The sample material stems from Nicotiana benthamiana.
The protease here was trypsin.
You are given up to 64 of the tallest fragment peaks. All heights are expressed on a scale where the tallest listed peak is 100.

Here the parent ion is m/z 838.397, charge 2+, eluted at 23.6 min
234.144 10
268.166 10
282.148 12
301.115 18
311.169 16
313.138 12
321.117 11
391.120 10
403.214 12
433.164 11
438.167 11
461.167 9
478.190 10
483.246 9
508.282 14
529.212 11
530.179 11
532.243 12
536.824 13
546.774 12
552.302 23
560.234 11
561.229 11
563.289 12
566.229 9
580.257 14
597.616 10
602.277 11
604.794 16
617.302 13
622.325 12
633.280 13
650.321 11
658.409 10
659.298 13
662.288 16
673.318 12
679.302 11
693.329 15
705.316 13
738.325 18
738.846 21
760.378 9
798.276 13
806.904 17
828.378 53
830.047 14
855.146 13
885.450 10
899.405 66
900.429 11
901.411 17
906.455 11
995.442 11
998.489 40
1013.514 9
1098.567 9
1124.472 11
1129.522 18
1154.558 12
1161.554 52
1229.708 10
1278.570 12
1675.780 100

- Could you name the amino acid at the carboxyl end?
  That is lysine (K).

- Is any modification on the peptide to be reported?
  Yes. What should be reported: oxidation on M9.

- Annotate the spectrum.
  552.302 [y4], 828.378 [y6], 899.405 [y7], 998.489 [y8], 1161.554 [y9], 738.325 [y12++], 995.442 [b9], 1124.472 [b10], 311.169 [b3-H2O], 1675.780 [prec], 478.190 [internal-QGEY]

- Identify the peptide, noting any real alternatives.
  LSQGEYVAM(ox)EYLEK
Posterior probability: 0.99
Other contenders: none in contention

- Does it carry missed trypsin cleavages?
  It has none.

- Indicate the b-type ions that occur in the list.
  b9 and b10.